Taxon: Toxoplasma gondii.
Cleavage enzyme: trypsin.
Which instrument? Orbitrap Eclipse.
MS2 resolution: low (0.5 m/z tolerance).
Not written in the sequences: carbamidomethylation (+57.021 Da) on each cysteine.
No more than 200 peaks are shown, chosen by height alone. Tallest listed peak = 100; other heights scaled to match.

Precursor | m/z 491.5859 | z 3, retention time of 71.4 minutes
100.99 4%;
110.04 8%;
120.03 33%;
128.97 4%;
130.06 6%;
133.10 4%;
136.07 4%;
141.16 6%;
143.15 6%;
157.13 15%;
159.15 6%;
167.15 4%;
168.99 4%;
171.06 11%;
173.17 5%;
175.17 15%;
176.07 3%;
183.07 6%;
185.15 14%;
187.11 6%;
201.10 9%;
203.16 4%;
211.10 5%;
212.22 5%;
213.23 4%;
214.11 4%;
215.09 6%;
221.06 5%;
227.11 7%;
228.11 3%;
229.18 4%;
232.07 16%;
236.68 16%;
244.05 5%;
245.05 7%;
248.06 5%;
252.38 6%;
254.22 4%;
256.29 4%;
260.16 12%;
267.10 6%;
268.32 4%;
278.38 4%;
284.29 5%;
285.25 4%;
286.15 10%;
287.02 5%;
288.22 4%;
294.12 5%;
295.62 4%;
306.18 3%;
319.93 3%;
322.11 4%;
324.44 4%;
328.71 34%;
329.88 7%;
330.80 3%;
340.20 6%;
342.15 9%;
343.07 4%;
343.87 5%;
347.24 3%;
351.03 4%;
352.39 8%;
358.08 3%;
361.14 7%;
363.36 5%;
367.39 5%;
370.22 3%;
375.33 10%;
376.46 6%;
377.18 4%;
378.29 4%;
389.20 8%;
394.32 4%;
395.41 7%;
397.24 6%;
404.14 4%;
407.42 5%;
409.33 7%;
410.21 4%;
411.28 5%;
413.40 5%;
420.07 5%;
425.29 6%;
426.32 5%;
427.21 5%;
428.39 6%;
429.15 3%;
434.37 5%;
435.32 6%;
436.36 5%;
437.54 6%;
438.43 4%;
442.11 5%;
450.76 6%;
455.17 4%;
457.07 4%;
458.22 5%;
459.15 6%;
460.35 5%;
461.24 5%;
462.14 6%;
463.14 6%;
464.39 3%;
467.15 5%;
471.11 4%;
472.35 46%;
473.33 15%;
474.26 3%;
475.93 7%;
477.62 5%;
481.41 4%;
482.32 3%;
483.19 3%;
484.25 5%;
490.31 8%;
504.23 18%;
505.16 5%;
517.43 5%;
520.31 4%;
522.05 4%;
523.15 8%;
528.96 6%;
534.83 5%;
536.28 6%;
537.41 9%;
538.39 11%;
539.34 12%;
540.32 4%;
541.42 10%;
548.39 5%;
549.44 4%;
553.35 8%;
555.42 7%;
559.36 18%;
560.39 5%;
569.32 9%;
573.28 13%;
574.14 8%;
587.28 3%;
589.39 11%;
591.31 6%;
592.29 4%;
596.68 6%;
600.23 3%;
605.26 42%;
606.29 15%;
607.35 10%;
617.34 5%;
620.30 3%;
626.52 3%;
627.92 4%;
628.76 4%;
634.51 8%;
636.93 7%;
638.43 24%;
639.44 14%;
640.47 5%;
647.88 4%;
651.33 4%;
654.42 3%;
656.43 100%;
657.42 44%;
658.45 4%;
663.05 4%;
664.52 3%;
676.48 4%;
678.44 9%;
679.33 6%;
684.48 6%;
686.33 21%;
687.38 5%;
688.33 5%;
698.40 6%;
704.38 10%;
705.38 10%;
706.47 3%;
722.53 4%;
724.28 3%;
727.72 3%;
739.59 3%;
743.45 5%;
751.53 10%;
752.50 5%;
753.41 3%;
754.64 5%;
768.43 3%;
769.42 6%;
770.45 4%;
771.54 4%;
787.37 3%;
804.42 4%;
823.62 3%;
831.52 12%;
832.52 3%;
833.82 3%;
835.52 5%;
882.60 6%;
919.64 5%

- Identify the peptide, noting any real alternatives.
  CVEDLSIPSPLSR
ID confidence: confident

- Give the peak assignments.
  157.13 = y1-H2O, 175.17 = y1, 232.07 = a2, 236.68 = y4^2, 260.16 = b2, 328.71 = y6^2, 375.33 = y3, 389.20 = b3, 472.35 = y4, 473.33 = y4 iso1, 504.23 = b4, 505.16 = b4 iso1, 559.36 = y5, 560.39 = y5 iso1, 617.34 = b5, 638.43 = y6-H2O, 656.43 = y6, 657.42 = y6 iso1, 686.33 = b6-H2O, 687.38 = b6-H2O iso1, 704.38 = b6, 751.53 = y7-H2O

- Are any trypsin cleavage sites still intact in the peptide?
  No missed cleavages.